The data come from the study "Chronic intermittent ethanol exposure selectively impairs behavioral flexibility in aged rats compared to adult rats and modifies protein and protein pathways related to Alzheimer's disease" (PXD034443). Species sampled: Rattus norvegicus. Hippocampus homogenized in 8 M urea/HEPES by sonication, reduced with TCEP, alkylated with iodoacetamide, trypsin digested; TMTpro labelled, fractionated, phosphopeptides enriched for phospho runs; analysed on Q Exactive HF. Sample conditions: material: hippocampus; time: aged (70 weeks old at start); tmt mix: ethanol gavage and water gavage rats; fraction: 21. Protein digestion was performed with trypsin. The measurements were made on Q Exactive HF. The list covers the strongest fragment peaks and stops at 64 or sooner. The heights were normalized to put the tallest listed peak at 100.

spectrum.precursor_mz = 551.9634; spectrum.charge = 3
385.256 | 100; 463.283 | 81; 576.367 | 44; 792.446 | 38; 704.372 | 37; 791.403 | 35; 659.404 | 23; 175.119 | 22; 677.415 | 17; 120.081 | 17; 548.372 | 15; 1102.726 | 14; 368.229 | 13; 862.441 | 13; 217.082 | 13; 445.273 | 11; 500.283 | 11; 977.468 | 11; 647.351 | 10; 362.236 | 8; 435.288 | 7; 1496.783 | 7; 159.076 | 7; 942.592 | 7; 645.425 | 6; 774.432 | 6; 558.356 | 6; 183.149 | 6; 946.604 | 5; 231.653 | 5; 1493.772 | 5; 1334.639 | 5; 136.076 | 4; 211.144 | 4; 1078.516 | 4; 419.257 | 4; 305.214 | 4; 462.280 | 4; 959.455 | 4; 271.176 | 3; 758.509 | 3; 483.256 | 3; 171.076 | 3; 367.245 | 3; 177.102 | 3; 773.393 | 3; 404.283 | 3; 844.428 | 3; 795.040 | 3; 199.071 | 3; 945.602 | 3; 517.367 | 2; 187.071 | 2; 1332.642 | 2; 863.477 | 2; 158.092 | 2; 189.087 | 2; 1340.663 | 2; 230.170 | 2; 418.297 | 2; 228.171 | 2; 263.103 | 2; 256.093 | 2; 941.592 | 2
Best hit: [+304.2071]-GTITDASGFDPLR
Probability correct: 0.99
Modified residues: a TMTpro tag on the N-terminus | Calculated mass: 1652.8694 Da | Precursor mass error: -0.6 ppm | Matched intensity: 85% | Source protein: Annexin (Anxa11, F7FLB7) | Position in protein: 293-305
Marked peaks: imm. F 120.081 | y1-NH3+ 158.092 | internal AS 159.076 | y1+ 175.119 | internal PL-CO 183.149 | internal DA 187.071 | internal TD-CO 189.087 | internal TD-H2O 199.071 | internal PL 211.144 | internal TD 217.082 | internal FD 263.103 | y2-NH3+ 271.176 | cleaved tag 305.214 | b1+ 362.236 | y3-H2O+ 367.245 | y3-NH3+ 368.229 | y3+ 385.256 | a2+ 435.288 | b2-H2O+ 445.273 | b2+ 463.283 | y4-NH3+ 483.256 | y4+ 500.283 | a3+ 548.372 | b3-H2O+ 558.356 | b3+ 576.367 | y5+ 647.351 | b4-H2O+ 659.404 | b4+ 677.415 | y6+ 704.372 | y7-H2O+ 773.393 | b5-H2O+ 774.432 | y7+ 791.403 | b5+ 792.446 | y8-H2O+ 844.428 | y8+ 862.441 | b6+ 863.477 | y9-H2O+ 959.455 | y9+ 977.468 | y10+ 1078.516